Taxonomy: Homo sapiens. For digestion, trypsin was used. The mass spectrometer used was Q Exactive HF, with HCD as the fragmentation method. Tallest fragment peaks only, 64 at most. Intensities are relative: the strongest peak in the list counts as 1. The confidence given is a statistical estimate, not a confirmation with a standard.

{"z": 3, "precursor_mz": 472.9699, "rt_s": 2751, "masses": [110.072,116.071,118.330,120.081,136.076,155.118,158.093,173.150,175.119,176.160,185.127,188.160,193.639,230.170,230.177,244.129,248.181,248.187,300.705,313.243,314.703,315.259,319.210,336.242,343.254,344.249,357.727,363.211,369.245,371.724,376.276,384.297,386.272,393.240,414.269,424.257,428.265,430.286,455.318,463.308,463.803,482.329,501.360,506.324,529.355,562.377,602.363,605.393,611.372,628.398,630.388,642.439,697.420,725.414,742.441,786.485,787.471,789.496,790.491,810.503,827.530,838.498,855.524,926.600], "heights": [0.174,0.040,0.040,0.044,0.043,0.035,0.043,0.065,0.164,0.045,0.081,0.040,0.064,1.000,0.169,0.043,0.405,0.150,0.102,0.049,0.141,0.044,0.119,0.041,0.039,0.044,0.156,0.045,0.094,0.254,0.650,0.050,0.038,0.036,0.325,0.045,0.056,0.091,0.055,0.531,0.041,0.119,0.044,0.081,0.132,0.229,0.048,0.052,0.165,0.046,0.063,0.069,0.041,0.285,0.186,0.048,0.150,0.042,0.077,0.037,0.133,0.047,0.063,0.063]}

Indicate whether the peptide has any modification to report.
Yes, report a TMT 6/10/11-plex tag on the N-terminus and a TMT 6/10/11-plex tag on K8.

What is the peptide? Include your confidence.
[+229.1629]-RLENIVSK[+229.1629], secure

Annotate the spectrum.
whole tag = 230.170; y1 = 376.276; y2 = 463.308; b4-NH3 = 725.414; b4++ = 371.724; y3 = 562.377; b4 = 742.441; b3-NH3 = 611.372; b3++ = 314.703; a5 = 827.530; b2-NH3 = 482.329; b1++ = 193.639; b5 = 855.524; b5++ = 428.265; b5-NH3 = 838.498; b3 = 628.398; b4-NH3++ = 363.211; y5 = 789.496; b1 = 386.272

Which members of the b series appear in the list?
b1, b3, b4 and b5.

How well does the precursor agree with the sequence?
Using the theoretical m/z of 472.9695, one obtains an error of +0.9 ppm.

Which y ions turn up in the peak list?
y1, y2, y3 and y5.

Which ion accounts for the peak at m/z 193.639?
You are looking at b1++ at m/z 193.639, which corresponds to the first residue (R), charge 2+.